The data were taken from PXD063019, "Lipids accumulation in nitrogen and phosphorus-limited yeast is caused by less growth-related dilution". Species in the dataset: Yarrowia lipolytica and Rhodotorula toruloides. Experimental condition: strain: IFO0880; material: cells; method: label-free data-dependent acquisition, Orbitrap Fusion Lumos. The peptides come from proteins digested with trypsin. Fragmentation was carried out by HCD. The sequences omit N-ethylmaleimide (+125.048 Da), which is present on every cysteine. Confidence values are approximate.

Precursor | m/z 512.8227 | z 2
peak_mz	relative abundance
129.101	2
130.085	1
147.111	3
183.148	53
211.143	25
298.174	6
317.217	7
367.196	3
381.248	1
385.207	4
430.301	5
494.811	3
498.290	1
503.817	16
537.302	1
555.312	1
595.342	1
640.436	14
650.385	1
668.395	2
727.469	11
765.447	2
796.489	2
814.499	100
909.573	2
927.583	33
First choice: PLSSPIIGLK
Chance of being right: 99%
Modified residues: none; Monoisotopic mass: 1023.6328 Da; Backbone bonds with an ion: 8 of 9; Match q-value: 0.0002; Termini: one end was not made by the enzyme
Marked peaks:
y1	147.111
y3	317.217
y4	430.301
y6	640.436
y7	727.469
y8	814.499
y9	927.583
b2	211.143
b3	298.174
b4	385.207
b6	595.342
b8	765.447
y1-H2O	129.101
y1-NH3	130.085
y8-H2O	796.489
y9-H2O	909.573
b4-H2O	367.196
a2	183.148
parent-H2O^2+	503.817
int PIIG	381.248